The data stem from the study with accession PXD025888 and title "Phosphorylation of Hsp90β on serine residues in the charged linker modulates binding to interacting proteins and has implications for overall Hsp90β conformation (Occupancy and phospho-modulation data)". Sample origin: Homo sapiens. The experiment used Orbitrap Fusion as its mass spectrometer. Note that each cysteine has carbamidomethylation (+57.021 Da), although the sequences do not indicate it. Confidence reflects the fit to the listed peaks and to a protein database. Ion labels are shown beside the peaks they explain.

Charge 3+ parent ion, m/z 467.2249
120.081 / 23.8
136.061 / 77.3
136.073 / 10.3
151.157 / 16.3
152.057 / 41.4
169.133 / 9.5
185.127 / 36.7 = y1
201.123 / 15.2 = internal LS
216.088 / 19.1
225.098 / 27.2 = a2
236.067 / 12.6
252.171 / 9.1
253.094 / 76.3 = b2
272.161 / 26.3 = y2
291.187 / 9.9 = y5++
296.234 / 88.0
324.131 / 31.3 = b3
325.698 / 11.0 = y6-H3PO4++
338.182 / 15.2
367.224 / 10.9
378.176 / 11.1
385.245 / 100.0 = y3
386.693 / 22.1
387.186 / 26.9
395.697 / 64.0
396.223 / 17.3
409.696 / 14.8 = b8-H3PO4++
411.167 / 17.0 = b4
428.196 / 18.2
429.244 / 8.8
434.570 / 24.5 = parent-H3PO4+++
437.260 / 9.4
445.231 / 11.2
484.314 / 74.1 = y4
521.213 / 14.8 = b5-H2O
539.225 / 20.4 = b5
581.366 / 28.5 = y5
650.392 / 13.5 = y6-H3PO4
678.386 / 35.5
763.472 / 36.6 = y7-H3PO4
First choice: DHASQLS(+79.97)PVLSR(+10.01), probability 0.99
PTMs: phosphorylation on S7 and a heavy SILAC label on R12
Formula: C49[13C]6H93N14[15N]4O22P
Monoisotopic mass: 1398.6532 Da
Mass error: -0.2 ppm
Cleavages seen: 9 of 11
Source protein: Zinc finger CCCH domain-containing protein 3 (ZC3H3, Q8IXZ2)
Species: Homo sapiens
Precursor neutral mass: 1398.653 Da